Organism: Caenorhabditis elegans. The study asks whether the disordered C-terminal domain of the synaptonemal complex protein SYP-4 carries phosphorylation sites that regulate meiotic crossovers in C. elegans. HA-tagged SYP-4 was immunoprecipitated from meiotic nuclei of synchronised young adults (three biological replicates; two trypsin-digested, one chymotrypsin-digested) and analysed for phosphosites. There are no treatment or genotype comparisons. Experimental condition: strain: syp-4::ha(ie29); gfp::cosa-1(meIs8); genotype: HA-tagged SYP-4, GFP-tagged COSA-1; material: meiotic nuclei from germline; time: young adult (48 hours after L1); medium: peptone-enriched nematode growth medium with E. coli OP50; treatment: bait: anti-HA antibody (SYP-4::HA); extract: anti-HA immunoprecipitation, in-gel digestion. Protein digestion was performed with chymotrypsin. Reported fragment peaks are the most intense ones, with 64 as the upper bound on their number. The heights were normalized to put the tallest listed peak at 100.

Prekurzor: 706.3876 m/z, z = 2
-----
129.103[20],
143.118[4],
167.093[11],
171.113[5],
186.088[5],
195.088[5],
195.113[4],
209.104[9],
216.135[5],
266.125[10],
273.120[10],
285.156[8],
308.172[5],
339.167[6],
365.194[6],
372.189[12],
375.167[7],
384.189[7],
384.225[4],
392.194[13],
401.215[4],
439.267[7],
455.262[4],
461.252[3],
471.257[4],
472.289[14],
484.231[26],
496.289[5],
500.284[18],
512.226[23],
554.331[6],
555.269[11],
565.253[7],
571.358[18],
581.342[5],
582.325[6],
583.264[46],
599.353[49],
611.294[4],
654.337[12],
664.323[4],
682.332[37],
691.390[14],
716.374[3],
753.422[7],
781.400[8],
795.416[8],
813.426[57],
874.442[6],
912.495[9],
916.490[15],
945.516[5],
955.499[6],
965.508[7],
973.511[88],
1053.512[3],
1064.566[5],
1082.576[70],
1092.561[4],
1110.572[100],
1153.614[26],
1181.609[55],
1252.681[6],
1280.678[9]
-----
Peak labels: 439.267 (y4+), 496.289 (y5+ +G), 716.374 (y7+ +GY), 813.426 (y8+ +P), 912.495 (y9+ +V), 216.135 (b2+ +KS), 401.215 (b4+ +GQ), 500.284 (b5+ +V), 599.353 (b6+ +V), 753.422 (b8+ +PG), 916.490 (b9+ +Y), 973.511 (b10+ +G), 1110.572 (b11+ +H), 1181.609 (b12+ +A), 1280.678 (b13+ +V), 384.189 (b4-NH3+), 581.342 (b6-H2O+), 582.325 (b6-NH3+), 955.499 (b10-H2O+), 1092.561 (b11-H2O+), 472.289 (a5+), 571.358 (a6+), 945.516 (a10+), 1082.576 (a11+), 1153.614 (a12+), 1252.681 (a13+), 143.118 (internal-AV-CO), 167.093 (internal-GH-CO), 171.113 (internal-AV), 186.088 (internal-GQ), 195.088 (internal-GH), 209.104 (internal-HA), 266.125 (internal-GHA), 273.120 (internal-SGQ), 285.156 (internal-GQV), 308.172 (internal-HAV), 365.194 (internal-GHAV), 372.189 (internal-SGQV), 375.167 (internal-PGYG), 384.225 (internal-GQVV), 512.226 (internal-PGYGH), 583.264 (internal-PGYGHA)
Peptide matches:
  KSGQVVPGYGHAVL, high
PTMs: none | Calculated mass: 1410.7619 Da | Error: -0.9 ppm | Intensity explained: 78% | Bond coverage: 11 of 13 | Species: Caenorhabditis elegans | Observed mass: 1410.761 Da